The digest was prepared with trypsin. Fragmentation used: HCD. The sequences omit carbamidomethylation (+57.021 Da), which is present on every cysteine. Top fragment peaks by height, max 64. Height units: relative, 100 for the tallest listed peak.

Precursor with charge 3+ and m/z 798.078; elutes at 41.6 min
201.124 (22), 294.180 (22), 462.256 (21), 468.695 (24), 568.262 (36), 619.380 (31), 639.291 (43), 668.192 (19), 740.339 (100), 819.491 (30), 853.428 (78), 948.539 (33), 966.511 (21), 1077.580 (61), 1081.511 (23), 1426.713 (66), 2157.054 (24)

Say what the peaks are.
y2 +FK at 294.180; y5 +ACN at 639.291; y6 +T at 740.339; y7 +L at 853.428; y8 +I at 966.511; b5 at 619.380; b7 +TV at 819.491; b8 +E at 948.539; b9 +E at 1077.580; b12 +YAD at 1426.713; internal TV at 201.124

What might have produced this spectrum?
{"KYTLITVEEYADILTACNFK": "99%"}

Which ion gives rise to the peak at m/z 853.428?
m/z 853.428 corresponds to y7, i.e. the last 7 residues (LTACNFK), charge 1+.